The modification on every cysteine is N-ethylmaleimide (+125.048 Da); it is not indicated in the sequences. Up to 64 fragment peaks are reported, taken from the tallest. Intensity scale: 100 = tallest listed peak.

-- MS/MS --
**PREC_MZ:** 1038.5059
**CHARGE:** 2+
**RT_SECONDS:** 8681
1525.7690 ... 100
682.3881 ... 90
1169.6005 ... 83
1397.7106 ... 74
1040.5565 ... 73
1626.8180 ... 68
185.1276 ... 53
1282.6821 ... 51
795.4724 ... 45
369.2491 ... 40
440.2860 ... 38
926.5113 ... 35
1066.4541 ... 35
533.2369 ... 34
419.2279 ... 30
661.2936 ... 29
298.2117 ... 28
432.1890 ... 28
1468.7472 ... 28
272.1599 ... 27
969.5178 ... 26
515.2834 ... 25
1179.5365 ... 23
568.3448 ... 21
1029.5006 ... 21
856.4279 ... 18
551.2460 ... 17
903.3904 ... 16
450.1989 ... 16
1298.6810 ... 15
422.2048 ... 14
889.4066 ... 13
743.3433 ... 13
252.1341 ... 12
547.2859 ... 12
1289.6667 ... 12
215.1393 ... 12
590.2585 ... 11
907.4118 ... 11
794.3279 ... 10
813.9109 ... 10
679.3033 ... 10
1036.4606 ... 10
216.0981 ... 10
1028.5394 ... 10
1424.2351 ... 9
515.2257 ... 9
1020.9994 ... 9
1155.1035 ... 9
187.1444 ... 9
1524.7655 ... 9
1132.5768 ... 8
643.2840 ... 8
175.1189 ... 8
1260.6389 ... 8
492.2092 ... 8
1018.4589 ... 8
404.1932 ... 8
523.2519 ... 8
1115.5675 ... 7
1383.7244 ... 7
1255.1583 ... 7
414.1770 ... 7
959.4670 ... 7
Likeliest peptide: GTSGFTGADLENMINQAALR[+10.0083] (99%)
Molecular formula: C80[13C]6H140N22[15N]4O31S
Calculated monoisotopic mass: 2074.9981 Da
Precursor error: -0.4 ppm
Bond coverage: 16 of 19
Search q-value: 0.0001
From protein: ATP-dependent zinc metalloprotease YME1L (YME1L, F3YDF1)
Protein's organism: Drosophila melanogaster
Peak identities: y1 185.1276 | y2 298.2117 | y3 369.2491 | y4 440.2860 | y5 568.3448 | y6 682.3881 | y7 795.4724 | y8 926.5113 | y9 1040.5565 | y10 1169.6005 | y11 1282.6821 | y12 1397.7106 | y13 1468.7472 | y14 1525.7690 | y15 1626.8180 | y15^2+ 813.9109 | y18^2+ 959.4670 | b5 450.1989 | b6 551.2460 | b8 679.3033 | b9 794.3279 | b10 907.4118 | b11 1036.4606 | b5-H2O 432.1890 | b6-H2O 533.2369 | b7-H2O 590.2585 | b8-H2O 661.2936 | b10-H2O 889.4066 | a5 422.2048 | a6 523.2519 | p-H2O^2+ 1029.5006

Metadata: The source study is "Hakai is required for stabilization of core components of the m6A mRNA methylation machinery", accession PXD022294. The sample was taken from Drosophila melanogaster. Sample details: strain: S2R+; material: cells; silac mix: Hakai knockdown (heavy) vs lacZ control knockdown (light), forward. Enzyme used for proteolysis: trypsin. Acquisition: HCD on Q Exactive Plus.